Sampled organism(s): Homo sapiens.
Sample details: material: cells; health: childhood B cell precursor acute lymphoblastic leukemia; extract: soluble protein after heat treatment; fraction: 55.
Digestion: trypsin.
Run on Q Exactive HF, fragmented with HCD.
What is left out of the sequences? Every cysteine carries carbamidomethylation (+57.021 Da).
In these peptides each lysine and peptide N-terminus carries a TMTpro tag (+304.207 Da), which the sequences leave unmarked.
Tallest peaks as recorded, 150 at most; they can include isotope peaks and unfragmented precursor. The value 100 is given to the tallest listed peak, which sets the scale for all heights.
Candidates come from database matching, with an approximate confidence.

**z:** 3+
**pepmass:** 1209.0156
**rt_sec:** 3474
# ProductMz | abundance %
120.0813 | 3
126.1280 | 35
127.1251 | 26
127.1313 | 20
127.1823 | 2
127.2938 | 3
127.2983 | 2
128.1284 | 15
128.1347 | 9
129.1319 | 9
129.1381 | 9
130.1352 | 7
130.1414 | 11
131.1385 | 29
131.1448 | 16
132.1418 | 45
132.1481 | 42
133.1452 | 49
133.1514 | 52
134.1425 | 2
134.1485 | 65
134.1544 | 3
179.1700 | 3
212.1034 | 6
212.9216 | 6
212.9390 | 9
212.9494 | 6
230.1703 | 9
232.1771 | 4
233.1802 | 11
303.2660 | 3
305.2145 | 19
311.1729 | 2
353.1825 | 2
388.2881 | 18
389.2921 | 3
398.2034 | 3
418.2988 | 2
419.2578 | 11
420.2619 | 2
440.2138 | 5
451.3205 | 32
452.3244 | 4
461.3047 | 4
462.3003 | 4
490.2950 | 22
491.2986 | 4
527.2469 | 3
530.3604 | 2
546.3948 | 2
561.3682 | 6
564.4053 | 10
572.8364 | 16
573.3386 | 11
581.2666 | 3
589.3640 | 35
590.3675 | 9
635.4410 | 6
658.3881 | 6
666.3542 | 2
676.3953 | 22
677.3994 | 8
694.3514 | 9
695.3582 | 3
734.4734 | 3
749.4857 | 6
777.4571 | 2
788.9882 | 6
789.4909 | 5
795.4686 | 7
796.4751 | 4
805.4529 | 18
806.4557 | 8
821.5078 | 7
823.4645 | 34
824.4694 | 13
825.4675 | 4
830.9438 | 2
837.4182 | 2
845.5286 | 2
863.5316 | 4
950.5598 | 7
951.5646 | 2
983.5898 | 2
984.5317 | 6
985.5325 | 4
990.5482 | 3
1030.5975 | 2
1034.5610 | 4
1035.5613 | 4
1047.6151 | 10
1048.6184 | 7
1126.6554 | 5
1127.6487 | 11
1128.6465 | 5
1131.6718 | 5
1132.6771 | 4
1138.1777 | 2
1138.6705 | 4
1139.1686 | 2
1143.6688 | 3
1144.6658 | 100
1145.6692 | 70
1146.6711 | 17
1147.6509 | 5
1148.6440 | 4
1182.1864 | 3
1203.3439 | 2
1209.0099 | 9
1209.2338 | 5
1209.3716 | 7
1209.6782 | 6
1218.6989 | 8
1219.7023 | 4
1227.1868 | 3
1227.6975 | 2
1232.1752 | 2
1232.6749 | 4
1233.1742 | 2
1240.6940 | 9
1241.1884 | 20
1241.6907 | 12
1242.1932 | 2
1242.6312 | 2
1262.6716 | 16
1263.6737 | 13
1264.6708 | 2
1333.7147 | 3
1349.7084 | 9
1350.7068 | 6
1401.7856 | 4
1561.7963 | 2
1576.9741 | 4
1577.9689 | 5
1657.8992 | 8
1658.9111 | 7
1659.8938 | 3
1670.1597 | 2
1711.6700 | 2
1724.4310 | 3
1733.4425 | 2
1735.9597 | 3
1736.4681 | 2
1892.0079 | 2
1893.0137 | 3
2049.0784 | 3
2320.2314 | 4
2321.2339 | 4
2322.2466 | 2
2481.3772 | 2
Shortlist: {"NAVSFPNLDSPN(+0.98)VSSTLKPPSNNAIK": "leaning, 70%", "NAVSFPNLDSPNVSSTLKPPSNNAIK via the M+1 peak": "doubtful, 15%"}
Either deamidation, or the instrument picked a heavier isotope.
Source protein: Protein NPAT (NPAT, Q14207); Position in protein: 1091-1116; Protein's organism: Homo sapiens
Ion assignments (best match): 451.3205 y1 | 564.4053 y2 | 635.4410 y3 | 749.4857 y4 | 863.5316 y5 | 950.5598 y6 | 1047.6151 y7 | 1144.6658 y8 | 572.8364 y8++ | 1576.9741 y9 | 788.9882 y9++ | 845.5286 y10++ | 1138.6705 y16++ | 1182.1864 y17++ | 1401.7856 y21++ | 419.2578 b1 | 490.2950 b2 | 589.3640 b3 | 676.3953 b4 | 823.4645 b5 | 1034.5610 b7 | 1147.6509 b8 | 1262.6716 b9 | 1349.7084 b10 | 1561.7963 b12 | 1241.1884 b18++ | 546.3948 y2-H2O | 1126.6554 y8-H2O | 1127.6487 y8-NH3 | 658.3881 b4-H2O | 805.4529 b5-H2O | 1232.1752 b18-H2O++ | 1232.6749 b18-NH3++ | 462.3003 a2 | 561.3682 a3 | 795.4686 a5 | 1203.3439 prec-NH3+++ | 1209.0099 prec+++ | 212.1034 int PN | 440.2138 int PNLD | 527.2469 int PNLDS | 530.3604 int KP | 581.2666 int PPSNNA | 734.4734 int STLK | 120.0813 Imm-F | 305.2145 cleaved tag | 126.1280 tag reporter | 127.1251 tag reporter | 127.1313 tag reporter | 128.1284 tag reporter | 128.1347 tag reporter | 129.1319 tag reporter | 129.1381 tag reporter | 130.1352 tag reporter | 130.1414 tag reporter | 131.1385 tag reporter | 131.1448 tag reporter | 132.1418 tag reporter | 132.1481 tag reporter | 133.1452 tag reporter | 133.1514 tag reporter | 134.1425 tag reporter | 134.1485 tag reporter | 134.1544 tag reporter | 420.2619 b1 M+1 | 452.3244 y1 M+1 | 491.2986 b2 M+1 | 573.3386 y8++ M+1 | 590.3675 b3 M+1 | 677.3994 b4 M+1 | 789.4909 y9++ M+1 | 796.4751 a5 M+1 | 806.4557 b5-H2O M+1 | 824.4694 b5 M+1 | 825.4675 b5 M+2 | 951.5646 y6 M+1 | 1035.5613 b7 M+1 | 1048.6184 y7 M+1 | 1128.6465 y8-NH3 M+1 | 1139.1686 y16++ M+1 | 1145.6692 y8 M+1 | 1146.6711 y8 M+2 | 1233.1742 b18-NH3++ M+1 | 1241.6907 b18++ M+1 | 1242.1932 b18++ M+2 | 1263.6737 b9 M+1 | 1264.6708 b9 M+2 | 1350.7068 b10 M+1 | 1577.9689 y9 M+1